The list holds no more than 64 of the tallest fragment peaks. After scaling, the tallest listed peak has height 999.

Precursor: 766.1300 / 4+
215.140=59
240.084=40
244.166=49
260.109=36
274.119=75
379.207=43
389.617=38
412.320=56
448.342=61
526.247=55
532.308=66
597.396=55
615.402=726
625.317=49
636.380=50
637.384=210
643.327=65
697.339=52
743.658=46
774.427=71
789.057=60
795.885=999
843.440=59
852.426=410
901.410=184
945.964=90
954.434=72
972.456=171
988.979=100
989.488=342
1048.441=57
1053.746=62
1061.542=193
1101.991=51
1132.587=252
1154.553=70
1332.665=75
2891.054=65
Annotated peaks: y4 (532.308); y6 +EL (774.427); y9 +SAE (1061.542); y10 +A (1132.587); y12 +AE (1332.665); y15 2+ +GSN (795.885); y16 2+ +L (852.426); y18 2+ +SW (988.979); y19 3+ +I (697.339); b2 +TI (215.140); b6 (643.327); b8 +EE (901.410); b9 +A (972.456); y6-NH3 2+ (379.207); b5-H2O (526.247); b6-H2O (625.317); b9-H2O (954.434); b11-H2O (1154.553); internal SW (274.119)
Putative peptide: TIEEAVEEAISWLGSNAEASAEELKEQK
Match probability: 0.90
Chemical formula: C131H209N33O51; Mass error: +4.4 ppm; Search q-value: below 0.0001; Source protein: Heat shock 70 kDa protein C (hsp-3, P27420); Organism: Caenorhabditis elegans; Measured neutral mass: 3060.491 Da; Residues whose order the peaks leave open: T1-I2, E3-V6, S11-W12, G14-N16, A17-E18, S20-E22, E23-L24, K25-K28

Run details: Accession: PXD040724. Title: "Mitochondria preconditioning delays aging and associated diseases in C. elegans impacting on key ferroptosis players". The sample derives from Caenorhabditis elegans. The proteins underwent trypsin digestion. The instrument used was Q Exactive.